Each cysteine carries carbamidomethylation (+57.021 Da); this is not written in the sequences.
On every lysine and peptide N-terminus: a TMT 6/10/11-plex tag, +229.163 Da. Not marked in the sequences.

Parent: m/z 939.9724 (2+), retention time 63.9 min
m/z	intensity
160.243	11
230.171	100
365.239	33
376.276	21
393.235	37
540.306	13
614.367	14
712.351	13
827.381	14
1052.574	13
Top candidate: YFGDDGAFQCLK 0.90
Mods: only the fixed ones
Formula: C80[13C]8H129N17[15N]2O24S
Intensity explained: 91%
From protein: Serotransferrin (tfa, B8JL43)
Position in protein: 196-207
Protein's organism: Danio rerio
Precursor neutral mass: 1877.930 Da
Annotated peaks: 376.28 (y1) | 1052.57 (y7) | 393.24 (b1) | 540.31 (b2) | 712.35 (b4) | 827.38 (b5) | 365.24 (a1) | 230.17 (tag ion)

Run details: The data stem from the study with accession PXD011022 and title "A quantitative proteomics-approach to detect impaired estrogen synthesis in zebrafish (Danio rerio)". The analysed material came from Danio rerio. Recorded for this sample: material: liver; time: 21 days exposure. Peptides were generated by digestion with trypsin. The measurements were made on Q Exactive.